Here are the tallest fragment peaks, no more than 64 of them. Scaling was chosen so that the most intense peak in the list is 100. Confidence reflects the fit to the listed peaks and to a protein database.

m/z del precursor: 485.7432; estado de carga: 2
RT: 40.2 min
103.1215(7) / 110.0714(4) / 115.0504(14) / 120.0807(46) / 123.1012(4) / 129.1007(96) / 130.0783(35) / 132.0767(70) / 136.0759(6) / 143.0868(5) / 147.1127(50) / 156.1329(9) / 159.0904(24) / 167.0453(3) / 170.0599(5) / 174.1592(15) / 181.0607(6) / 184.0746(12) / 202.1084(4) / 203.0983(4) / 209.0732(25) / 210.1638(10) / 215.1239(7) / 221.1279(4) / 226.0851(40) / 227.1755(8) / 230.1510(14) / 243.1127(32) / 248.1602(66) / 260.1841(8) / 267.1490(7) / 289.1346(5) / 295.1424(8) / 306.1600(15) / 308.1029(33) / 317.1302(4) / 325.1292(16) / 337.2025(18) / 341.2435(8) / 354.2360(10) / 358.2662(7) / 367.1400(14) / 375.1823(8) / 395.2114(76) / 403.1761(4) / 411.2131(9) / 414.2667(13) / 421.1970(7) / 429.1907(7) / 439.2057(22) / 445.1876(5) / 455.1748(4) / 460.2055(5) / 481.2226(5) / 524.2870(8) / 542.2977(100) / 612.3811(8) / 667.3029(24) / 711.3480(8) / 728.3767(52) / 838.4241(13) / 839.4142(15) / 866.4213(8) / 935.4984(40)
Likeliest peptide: NQWFFTK, probability 0.95
Molecular formula: C48H63N11O11; Calculated monoisotopic mass: 969.4709 Da; Explained intensity: 45%; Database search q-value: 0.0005; Order not shown by the fragments: N1-Q2
Peak assignments: 120.0807 = F immonium | 129.1007 = y(1)-H2O | 147.1127 = y(1) | 159.0904 = W immonium | 226.0851 = b(2)-NH3 | 230.1510 = y(2)-H2O | 248.1602 = y(2) | 429.1907 = b(3) | 481.2226 = internal WFF | 524.2870 = y(4)-H2O | 542.2977 = y(4) | 711.3480 = y(5)-NH3 | 728.3767 = y(5) | 838.4241 = y(6)-H2O | 839.4142 = y(6)-NH3

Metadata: Protein digestion was performed with trypsin.